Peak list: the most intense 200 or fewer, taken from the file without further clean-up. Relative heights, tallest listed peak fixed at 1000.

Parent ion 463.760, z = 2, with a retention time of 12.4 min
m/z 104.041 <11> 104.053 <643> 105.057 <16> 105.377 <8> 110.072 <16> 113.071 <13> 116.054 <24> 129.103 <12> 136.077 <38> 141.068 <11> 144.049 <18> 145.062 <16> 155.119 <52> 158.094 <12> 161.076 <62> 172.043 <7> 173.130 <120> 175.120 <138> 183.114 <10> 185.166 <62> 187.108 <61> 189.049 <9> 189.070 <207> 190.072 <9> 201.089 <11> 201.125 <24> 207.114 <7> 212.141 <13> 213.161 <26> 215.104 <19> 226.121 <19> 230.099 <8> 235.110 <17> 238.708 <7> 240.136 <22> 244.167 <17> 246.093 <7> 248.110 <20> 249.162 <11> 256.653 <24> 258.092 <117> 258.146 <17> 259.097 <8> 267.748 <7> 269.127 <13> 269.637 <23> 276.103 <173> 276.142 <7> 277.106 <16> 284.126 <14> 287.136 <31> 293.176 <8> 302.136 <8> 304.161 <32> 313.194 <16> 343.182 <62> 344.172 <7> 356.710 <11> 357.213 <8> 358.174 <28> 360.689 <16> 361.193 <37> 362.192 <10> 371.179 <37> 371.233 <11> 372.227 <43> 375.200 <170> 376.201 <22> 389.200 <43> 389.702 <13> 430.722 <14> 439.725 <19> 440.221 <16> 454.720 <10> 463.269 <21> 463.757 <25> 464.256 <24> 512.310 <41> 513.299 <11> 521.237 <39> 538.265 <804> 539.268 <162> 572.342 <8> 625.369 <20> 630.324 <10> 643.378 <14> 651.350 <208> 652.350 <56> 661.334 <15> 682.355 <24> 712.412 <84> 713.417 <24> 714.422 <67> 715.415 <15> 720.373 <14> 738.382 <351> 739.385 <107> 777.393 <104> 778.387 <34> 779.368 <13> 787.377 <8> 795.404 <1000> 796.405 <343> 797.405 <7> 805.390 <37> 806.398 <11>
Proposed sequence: DVSIHSLR, 90%
Mods: none | Theoretical neutral mass: 925.4981 Da | Matched intensity: 7% | Backbone bonds with an ion: 4 of 7 | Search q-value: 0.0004 | Protein match: Integrase (DEACI_0398, A0A8S0Y1V0) | Precursor neutral mass: 925.505 Da
Fragment matches: 175.120 [y1+ +R], 256.653 [y4++ +HSL], 313.194 [y5++ +I], 712.412 [y6+ +S], 356.710 [y6++], 215.104 [b2+ +DV], 302.136 [b3+ +S], 158.094 [y1-NH3+], 284.126 [b3-H2O+], 187.108 [a2+], 463.757 [p++], 110.072 [imm(H)], 357.213 [y6++ iso1], 464.256 [p++ iso1], 713.417 [y6+ iso1]
Probable second peptide in the scan: MGSIYAER, 2+, precursor 463.73. Ions: 189.070 [b2+], 276.103 [b3+], 304.161 [y2+], 375.200 [y3+], 538.265 [y4+], 651.350 [y5+], 738.382 [y6+], 795.404 [y7+]

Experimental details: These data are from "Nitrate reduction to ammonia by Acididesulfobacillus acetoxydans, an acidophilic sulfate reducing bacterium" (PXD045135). Material from Acididesulfobacillus acetoxydans was analysed. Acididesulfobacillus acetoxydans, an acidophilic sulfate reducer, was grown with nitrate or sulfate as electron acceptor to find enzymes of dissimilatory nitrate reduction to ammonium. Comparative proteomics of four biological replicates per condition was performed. The sample: strain: DSM 29876; material: cells; medium: anoxic basal medium with glycerol and yeast extract; time: mid-exponential phase; treatment: nitrate as electron acceptor (20 mM nitrate). Protein digestion was performed with trypsin. Data were collected with HCD fragmentation on Orbitrap Exploris 480.